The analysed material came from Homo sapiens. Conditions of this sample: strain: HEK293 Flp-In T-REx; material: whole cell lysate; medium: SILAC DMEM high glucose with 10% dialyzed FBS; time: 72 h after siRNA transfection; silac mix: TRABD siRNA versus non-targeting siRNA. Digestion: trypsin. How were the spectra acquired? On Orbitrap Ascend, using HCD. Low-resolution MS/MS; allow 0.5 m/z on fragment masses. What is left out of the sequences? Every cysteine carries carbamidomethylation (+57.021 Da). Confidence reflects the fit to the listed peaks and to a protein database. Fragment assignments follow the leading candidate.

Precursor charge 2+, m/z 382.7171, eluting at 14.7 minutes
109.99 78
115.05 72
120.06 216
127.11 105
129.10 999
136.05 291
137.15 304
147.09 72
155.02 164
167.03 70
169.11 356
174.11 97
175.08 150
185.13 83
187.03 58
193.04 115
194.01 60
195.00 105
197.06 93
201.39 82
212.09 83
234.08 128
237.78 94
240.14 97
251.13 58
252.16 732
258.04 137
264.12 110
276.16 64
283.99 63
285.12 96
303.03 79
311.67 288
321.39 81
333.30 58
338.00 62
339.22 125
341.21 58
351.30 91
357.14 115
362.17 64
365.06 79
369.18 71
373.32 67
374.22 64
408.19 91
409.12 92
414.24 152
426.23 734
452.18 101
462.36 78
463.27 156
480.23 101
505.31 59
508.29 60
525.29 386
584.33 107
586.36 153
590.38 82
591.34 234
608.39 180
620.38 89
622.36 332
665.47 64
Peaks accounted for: a2 (115.05), y1-H2O (167.03), y1 (185.13), a3 (212.09), b3 (240.14), y6(2+) (311.67), y3 or b4 (339.22), b5-H2O or y4-H2O (408.19), y4 (426.23), y5-NH3 (508.29), y5 (525.29), y6 (622.36)
Peptide call: AAPVSGPR[+10.0083], probability 99%
Molecular formula: C26[13C]6H55N7[15N]4O10
Precursor error: -2.6 ppm
Matched intensity: 25%
Protein's organism: Homo sapiens
Observed mass: 763.420 Da
Stretches of unproven order: S5-P7